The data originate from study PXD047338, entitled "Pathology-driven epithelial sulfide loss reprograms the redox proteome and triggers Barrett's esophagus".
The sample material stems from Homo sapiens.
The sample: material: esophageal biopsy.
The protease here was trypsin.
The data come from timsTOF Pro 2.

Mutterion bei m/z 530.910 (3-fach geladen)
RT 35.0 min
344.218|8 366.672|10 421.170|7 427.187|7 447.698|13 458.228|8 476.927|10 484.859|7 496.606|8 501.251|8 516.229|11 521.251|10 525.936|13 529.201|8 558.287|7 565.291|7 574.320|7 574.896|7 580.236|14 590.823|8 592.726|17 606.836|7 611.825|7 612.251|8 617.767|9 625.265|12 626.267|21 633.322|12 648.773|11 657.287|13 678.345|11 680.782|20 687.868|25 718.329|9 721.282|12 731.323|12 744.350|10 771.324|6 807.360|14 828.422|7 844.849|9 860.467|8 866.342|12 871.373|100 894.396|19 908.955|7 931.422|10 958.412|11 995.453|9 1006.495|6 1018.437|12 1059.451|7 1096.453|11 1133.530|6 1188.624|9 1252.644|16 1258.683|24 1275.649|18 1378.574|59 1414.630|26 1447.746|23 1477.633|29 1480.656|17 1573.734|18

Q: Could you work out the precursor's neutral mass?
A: 1589.708 Da = 3 × (m/z − 1.00728).

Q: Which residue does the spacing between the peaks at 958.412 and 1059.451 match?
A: The separation is 101.039, consistent with threonine (T) at residue mass 101.048.

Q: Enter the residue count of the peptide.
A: It has 13 residues.

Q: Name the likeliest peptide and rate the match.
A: LVEW(kyn)TSPGHM(ox)EER
Match confidence: highly likely, 85%

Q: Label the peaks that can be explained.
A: 580.24 y4; 871.37 y7; 958.41 y8; 1059.45 y9; 625.27 y10^2+; 1378.57 y11; 1477.63 y12; 633.32 b5; 427.19 y7-18^2+; 995.45 y9-64; 680.78 y11-18^2+; 421.17 EW(kyn)T internal

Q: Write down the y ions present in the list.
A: y4, y7, y8, y9, y10, y11 and y12.